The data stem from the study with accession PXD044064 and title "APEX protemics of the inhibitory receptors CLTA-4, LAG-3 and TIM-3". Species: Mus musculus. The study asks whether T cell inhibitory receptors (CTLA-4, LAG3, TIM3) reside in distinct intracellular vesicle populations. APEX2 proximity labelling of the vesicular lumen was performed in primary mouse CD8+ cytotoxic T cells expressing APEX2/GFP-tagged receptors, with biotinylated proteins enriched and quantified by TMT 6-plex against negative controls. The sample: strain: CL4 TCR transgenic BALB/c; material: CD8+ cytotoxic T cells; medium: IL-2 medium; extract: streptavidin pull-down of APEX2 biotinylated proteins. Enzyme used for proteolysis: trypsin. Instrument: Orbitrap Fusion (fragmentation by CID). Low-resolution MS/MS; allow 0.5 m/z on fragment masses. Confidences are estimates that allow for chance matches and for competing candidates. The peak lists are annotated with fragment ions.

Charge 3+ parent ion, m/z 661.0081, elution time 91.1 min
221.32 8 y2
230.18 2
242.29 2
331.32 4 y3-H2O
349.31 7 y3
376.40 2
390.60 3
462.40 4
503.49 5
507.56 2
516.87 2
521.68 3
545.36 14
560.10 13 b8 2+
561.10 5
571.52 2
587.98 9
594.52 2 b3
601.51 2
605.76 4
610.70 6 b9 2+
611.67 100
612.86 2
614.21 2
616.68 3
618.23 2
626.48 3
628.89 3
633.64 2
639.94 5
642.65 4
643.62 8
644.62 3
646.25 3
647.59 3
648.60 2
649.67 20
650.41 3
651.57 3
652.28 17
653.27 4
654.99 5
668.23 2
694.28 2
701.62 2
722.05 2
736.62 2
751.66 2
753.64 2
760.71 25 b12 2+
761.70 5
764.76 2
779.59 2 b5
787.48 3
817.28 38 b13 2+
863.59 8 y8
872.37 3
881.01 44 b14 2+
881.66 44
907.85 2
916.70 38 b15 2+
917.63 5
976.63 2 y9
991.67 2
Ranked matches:
1. (tmt)-IHNANPELTDGQIQAM: 99%
Theoretical neutral mass: 1979.9938 Da
Error: +4.4 ppm
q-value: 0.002
Source protein: Acetyl-CoA carboxylase 1 (Acaca, Q5SWU9)
Residues: 2231-2246
Protein's organism: Mus musculus